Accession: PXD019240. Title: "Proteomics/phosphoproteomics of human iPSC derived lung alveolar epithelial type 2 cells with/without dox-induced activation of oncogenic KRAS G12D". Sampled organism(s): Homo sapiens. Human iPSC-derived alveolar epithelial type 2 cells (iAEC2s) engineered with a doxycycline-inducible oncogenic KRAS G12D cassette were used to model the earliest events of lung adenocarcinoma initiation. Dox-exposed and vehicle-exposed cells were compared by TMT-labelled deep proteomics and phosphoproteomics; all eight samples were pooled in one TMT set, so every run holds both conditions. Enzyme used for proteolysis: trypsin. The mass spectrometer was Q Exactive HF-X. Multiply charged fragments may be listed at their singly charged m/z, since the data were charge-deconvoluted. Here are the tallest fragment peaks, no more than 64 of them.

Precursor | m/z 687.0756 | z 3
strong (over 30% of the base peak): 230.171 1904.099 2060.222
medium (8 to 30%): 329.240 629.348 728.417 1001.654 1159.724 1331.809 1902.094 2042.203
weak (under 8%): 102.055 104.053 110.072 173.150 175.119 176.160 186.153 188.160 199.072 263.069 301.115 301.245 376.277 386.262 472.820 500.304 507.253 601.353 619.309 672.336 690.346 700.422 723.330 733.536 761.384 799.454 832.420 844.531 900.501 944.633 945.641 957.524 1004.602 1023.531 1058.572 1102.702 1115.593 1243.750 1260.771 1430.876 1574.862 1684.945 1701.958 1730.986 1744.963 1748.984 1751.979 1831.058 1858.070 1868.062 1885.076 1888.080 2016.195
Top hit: (tmt)-VGNEVATGTGPNK(tmt)K(tmt)
Estimated confidence: 99%
Other possibilities: n/a
Mods: a TMT 6/10/11-plex tag on the N-terminus, a TMT 6/10/11-plex tag on K13 and a TMT 6/10/11-plex tag on K14
Monoisotopic mass: 2058.2042 Da
Matched intensity: 40%
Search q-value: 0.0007
Observed mass: 2058.205 Da
Order not shown by the fragments: P11-N12
Assigned peaks:
E immonium	102.055
cleaved tag	230.171
internal GNE	301.115
a1+	301.245
b1+	329.240
y1+	376.277
b2+	386.262
y4++	472.820
b3+	500.304
a4+	601.353
b4+	629.348
a5+	700.422
b5+	728.417
y2+	733.536
b6+	799.454
b7+	900.501
y4+	944.633
b8+	957.524
y5+	1001.654
b9+	1058.572
y6+	1102.702
b10+	1115.593
y7+	1159.724
y8-NH3+	1243.750
y8+	1260.771
y9+	1331.809
y10+	1430.876
y13+	1730.986